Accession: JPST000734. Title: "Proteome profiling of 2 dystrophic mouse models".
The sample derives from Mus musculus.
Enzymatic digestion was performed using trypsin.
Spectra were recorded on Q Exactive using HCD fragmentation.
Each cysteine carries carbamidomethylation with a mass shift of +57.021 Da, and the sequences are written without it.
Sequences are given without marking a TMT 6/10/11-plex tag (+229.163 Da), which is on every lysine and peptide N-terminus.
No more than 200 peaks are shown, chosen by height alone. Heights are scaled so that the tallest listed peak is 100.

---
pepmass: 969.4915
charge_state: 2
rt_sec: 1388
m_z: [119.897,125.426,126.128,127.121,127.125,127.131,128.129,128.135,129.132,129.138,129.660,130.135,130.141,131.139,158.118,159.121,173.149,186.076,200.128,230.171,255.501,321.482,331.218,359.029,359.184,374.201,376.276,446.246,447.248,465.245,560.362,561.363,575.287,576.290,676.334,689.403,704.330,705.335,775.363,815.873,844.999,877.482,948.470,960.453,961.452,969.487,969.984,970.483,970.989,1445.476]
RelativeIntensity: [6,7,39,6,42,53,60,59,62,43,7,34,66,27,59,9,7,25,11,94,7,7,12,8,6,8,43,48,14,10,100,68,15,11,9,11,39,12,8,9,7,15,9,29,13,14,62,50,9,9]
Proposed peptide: TDEEAGQTSTEPSK (0.99)
Molecular formula: C74[13C]8H134N18[15N]2O33
Precursor mass error: +2.7 ppm
Matched intensity: 76%
Backbone bonds with an ion: 10 of 13
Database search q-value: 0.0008
Source protein: Protein zer-1 homolog (Zer1, Q80ZJ6)
Organism: Mus musculus
Neutral mass: 1936.968 Da
Ion assignments: 376.276 y1+; 560.362 y3+; 689.403 y4+; 877.482 y6+; 331.218 b1+; 446.246 b2+; 575.287 b3+; 704.330 b4+; 775.363 b5+; 960.453 b7+; 676.334 a4+; 969.487 precursor++; 230.171 whole tag; 126.128 reporter; 127.121 reporter; 127.125 reporter; 127.131 reporter; 128.129 reporter; 128.135 reporter; 129.132 reporter; 129.138 reporter; 130.135 reporter; 130.141 reporter; 131.139 reporter; 447.248 b2+ isotope; 561.363 y3+ isotope; 576.290 b3+ isotope; 705.335 b4+ isotope; 961.452 b7+ isotope